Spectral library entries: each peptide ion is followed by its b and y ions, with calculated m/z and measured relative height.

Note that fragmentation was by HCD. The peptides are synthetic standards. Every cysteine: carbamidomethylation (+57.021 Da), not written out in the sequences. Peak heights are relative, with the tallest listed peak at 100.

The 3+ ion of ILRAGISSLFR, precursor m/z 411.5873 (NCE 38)
511.335 ... 100% (b5)
175.119 ... 79% (y1)
322.187 ... 74% (y2)
609.336 ... 60% (y5)
522.303 ... 59% (y4)
435.271 ... 50% (y3)
560.335 ... 49% (y10 2+)
383.277 ... 22% (b3)
503.793 ... 16% (y9 2+)
624.419 ... 16% (b6)
850.478 ... 12% (y8)
454.314 ... 8% (b4)
227.175 ... 7% (b2)
798.483 ... 5% (b8)
779.441 ... 5% (y7)
711.451 ... 3% (b7)
218.139 ... 2% (y3 2+)
256.171 ... 2% (b5 2+)
722.420 ... 1% (y6)
192.142 ... 1% (b3 2+)
356.229 ... 1% (b7 2+)
261.655 ... 1% (y4 2+)
227.660 ... 1% (b4 2+)

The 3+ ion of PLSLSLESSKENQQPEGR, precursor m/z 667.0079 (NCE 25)
894.940 ... 100% (y16 2+)
794.882 ... 53% (y14 2+)
211.144 ... 32% (b2)
458.236 ... 25% (y4)
751.366 ... 21% (y13 2+)
851.424 ... 21% (y15 2+)
694.824 ... 19% (y12 2+)
298.176 ... 19% (b3)
951.482 ... 18% (y17 2+)
630.302 ... 15% (y11 2+)
411.260 ... 10% (b4)
586.294 ... 8% (y5)
232.140 ... 6% (y2)
498.292 ... 5% (b5)
828.396 ... 5% (y7)
586.786 ... 5% (y10 2+)
771.394 ... 5% (b14 2+)
957.438 ... 4% (y8)
707.365 ... 4% (b13 2+)
740.419 ... 3% (b7)
714.353 ... 3% (y6)
543.270 ... 3% (y9 2+)
611.376 ... 3% (b6)
884.442 ... 2% (b16 2+)
643.335 ... 2% (b12 2+)
1259.597 ... 1% (y11)
175.119 ... 1% (y1)
1172.565 ... 1% (y10)
229.622 ... 1% (y4 2+)
181.095 ... 1% (y3 2+)

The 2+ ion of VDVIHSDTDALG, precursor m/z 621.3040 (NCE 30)
1053.485 ... 100% (b10)
982.448 ... 42% (b9)
189.123 ... 31% (y2)
491.727 ... 19% (b9 2+)
564.314 ... 8% (b5)
215.103 ... 7% (b2)
527.246 ... 6% (b10 2+)
766.373 ... 4% (b7)
314.171 ... 3% (b3)
651.346 ... 3% (b6)
867.421 ... 3% (b8)
260.160 ... 2% (y3)

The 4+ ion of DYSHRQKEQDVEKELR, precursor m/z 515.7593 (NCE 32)
594.647 ... 100% (y14 3+)
545.341 ... 32% (y4)
644.289 ... 32% (b10 2+)
417.246 ... 27% (y3)
288.203 ... 24% (y2)
674.383 ... 23% (y5)
387.229 ... 22% (y6 2+)
565.636 ... 21% (y13 3+)
519.950 ... 11% (y12 3+)
175.119 ... 10% (y1)
586.776 ... 9% (b9 2+)
693.823 ... 9% (b11 2+)
273.174 ... 8% (y4 2+)
279.098 ... 8% (b2)
429.862 ... 7% (b10 3+)
758.345 ... 6% (b12 2+)
573.293 ... 5% (y9 2+)
649.001 ... 4% (y15 3+)
637.341 ... 4% (y10 2+)
337.695 ... 4% (y5 2+)
773.452 ... 4% (y6)
591.611 ... 4% (b14 3+)
458.225 ... 3% (b7 2+)
508.772 ... 3% (y8 2+)
888.479 ... 3% (y7)
330.148 ... 2% (b5 2+)
522.747 ... 2% (b8 2+)
659.290 ... 2% (b5)
629.306 ... 2% (b15 3+)
444.743 ... 2% (y7 2+)
779.421 ... 1% (y12 2+)
366.130 ... 1% (b3)
462.885 ... 1% (b11 3+)
394.178 ... 1% (b6 2+)
1016.537 ... 1% (y8)
391.520 ... 1% (b9 3+)

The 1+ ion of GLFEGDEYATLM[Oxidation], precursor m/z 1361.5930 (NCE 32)
166.053 ... 100% (y1)
279.137 ... 82% (y2)
380.185 ... 34% (y3)
748.315 ... 34% (b7)
318.181 ... 32% (b3)
619.272 ... 31% (b6)
451.222 ... 17% (y4)
447.224 ... 16% (b4)
911.378 ... 16% (b8)
614.285 ... 14% (y5)
982.415 ... 10% (b9)
171.113 ... 10% (b2)
1083.463 ... 7% (b10)
504.245 ... 7% (b5)

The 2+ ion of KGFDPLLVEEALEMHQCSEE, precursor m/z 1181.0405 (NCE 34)
448.219 ... 100% (b4)
789.283 ... 28% (y6)
771.440 ... 22% (b7)
870.508 ... 19% (b8)
658.356 ... 18% (b6)
333.192 ... 14% (b3)
920.324 ... 9% (y7)
919.461 ... 9% (b16 2+)
1049.366 ... 8% (y8)
855.432 ... 7% (b15 2+)
1491.573 ... 6% (y12)
1199.631 ... 6% (b11)
999.477 ... 6% (b17 2+)
1128.594 ... 5% (b10)
1441.757 ... 5% (b13)

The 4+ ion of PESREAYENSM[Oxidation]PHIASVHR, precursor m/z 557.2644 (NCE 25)
710.332 ... 100% (y18 3+)
667.318 ... 85% (y17 3+)
569.315 ... 48% (y5)
515.553 ... 44% (b13 3+)
632.814 ... 39% (y11 2+)
697.336 ... 34% (y12 2+)
481.714 ... 31% (b8 2+)
458.759 ... 21% (y8 2+)
682.399 ... 21% (y6)
417.193 ... 21% (b7 2+)
227.103 ... 20% (b2)
175.119 ... 18% (y1)
335.661 ... 18% (b6 2+)
575.793 ... 16% (y10 2+)
498.278 ... 13% (y4)
538.736 ... 12% (b9 2+)
670.315 ... 12% (b6)
778.867 ... 12% (y13 2+)
519.581 ... 11% (y13 3+)
772.825 ... 7% (b13 2+)
833.379 ... 7% (b7)
684.646 ... 7% (b18 3+)
638.308 ... 6% (y16 3+)
300.143 ... 6% (b5 2+)
576.926 ... 6% (b15 3+)
655.770 ... 6% (b11 2+)
916.511 ... 5% (y8)
582.252 ... 5% (b10 2+)
465.226 ... 5% (y12 3+)
341.703 ... 5% (y6 2+)
312.178 ... 3% (y2)